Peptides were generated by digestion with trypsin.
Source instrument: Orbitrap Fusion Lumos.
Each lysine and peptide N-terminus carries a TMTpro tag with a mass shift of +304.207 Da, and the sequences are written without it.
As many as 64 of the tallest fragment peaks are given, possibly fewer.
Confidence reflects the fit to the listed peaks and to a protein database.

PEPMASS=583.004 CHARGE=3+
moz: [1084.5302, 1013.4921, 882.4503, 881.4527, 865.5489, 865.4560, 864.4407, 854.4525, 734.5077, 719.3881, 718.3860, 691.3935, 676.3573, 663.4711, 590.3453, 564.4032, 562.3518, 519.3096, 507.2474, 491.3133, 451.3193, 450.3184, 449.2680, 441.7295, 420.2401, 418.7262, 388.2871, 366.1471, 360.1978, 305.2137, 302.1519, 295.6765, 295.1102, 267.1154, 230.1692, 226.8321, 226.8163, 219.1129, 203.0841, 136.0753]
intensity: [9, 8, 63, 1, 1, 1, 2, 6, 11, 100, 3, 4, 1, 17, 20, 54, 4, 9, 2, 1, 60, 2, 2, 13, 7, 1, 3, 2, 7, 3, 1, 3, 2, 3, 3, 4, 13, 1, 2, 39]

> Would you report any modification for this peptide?
No, there is none to report.

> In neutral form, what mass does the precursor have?
With 1.00728 as the proton mass, (m/z − 1.00728) × 3 = 1745.990 Da.

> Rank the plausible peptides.
DVAEYMAVLK
Confidence: high

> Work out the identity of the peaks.
451.3193 (y1), 564.4032 (y2), 663.4711 (y3), 734.5077 (y4), 865.5489 (y5), 420.2401 (b1), 519.3096 (b2), 590.3453 (b3), 719.3881 (b4), 882.4503 (b5), 1013.4921 (b6), 1084.5302 (b7), 864.4407 (b5-H2O), 491.3133 (a2), 562.3518 (a3), 691.3935 (a4), 854.4525 (a5), 203.0841 (int. MA), 267.1154 (int. YM-CO), 295.1102 (int. YM), 302.1519 (int. MAV), 366.1471 (int. YMA), 136.0753 (imm Y), 305.2137 (tag ion)

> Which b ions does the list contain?
b1, b2, b3, b4, b5, b6 and b7.

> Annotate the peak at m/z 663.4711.
m/z 663.4711 corresponds to y3, i.e. the last 3 residues (VLK), charge 1+.

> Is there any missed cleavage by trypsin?
Count: 0.

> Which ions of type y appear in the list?
y1, y2, y3, y4 and y5.